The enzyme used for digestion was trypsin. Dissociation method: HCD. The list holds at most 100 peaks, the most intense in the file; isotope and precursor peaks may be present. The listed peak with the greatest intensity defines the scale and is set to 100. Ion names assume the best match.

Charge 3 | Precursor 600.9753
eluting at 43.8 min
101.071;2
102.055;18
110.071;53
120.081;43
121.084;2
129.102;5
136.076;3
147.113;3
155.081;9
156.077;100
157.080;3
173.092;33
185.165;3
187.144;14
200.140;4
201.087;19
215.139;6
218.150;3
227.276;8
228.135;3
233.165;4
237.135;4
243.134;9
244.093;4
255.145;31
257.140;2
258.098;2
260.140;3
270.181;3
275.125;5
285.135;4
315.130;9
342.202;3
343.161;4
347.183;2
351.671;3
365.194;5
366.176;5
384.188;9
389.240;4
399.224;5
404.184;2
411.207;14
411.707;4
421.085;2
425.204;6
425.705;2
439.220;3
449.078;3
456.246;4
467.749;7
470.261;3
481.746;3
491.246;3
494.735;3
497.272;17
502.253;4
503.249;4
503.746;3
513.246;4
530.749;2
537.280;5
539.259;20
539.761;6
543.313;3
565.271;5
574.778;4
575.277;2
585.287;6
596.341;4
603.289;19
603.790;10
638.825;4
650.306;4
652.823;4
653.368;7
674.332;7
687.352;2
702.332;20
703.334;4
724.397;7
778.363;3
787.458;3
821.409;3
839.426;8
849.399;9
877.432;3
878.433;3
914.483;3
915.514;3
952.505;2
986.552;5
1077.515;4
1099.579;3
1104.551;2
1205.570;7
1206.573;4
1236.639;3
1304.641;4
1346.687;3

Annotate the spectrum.
156.077 (y1 +H) | 255.145 (y2 +V) | 384.188 (y3 +E) | 497.272 (y4 +L) | 596.341 (y5 +V) | 653.368 (y6 +G) | 724.397 (y7 +A) | 839.426 (y8 +D) | 952.505 (y9 +L) | 1099.579 (y10 +F) | 1236.639 (y11 +H) | 687.352 (y12 2+ +H) | 201.087 (b2 +AE) | 315.130 (b3 +N) | 565.271 (b5 +LH) | 702.332 (b6 +H) | 351.671 (b6 2+) | 849.399 (b7 +F) | 425.204 (b7 2+) | 481.746 (b8 2+ +L) | 1077.515 (b9 +D) | 539.259 (b9 2+) | 574.778 (b10 2+ +A) | 1205.570 (b11 +G) | 603.289 (b11 2+) | 1304.641 (b12 +V) | 652.823 (b12 2+) | 237.135 (y2-H2O) | 366.176 (y3-H2O) | 821.409 (y8-H2O) | 411.207 (y8-H2O 2+) | 467.749 (y9-H2O 2+) | 530.749 (b9-NH3 2+) | 173.092 (a2) | 537.280 (a5) | 674.332 (a6) | 200.140 (internal-NL-CO) | 215.139 (internal-LE-CO) | 228.135 (internal-NL) | 243.134 (internal-LE) | 244.093 (internal-EN) | 257.140 (internal-HF-CO) | 270.181 (internal-GVL) | 275.125 (internal-HH) | 285.135 (internal-HF) | 342.202 (internal-VLE) | 343.161 (internal-DAGV) | 365.194 (internal-NLH) | 399.224 (internal-GVLE) | 502.253 (internal-NLHH) | 513.246 (internal-HFLD) | 102.055 (imm(E)) | 110.071 (imm(H)) | 120.081 (imm(F)) | 121.084 (imm(F) isotope) | 157.080 (y1 isotope) | 411.707 (y8-H2O 2+ isotope) | 425.705 (b7 2+ isotope) | 539.761 (b9 2+ isotope) | 575.277 (b10 2+ isotope) | 603.790 (b11 2+ isotope) | 703.334 (b6 isotope) | 1206.573 (b11 isotope)

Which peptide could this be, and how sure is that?
AENLHHFLDAGVLEVH
Chance of being right: 99%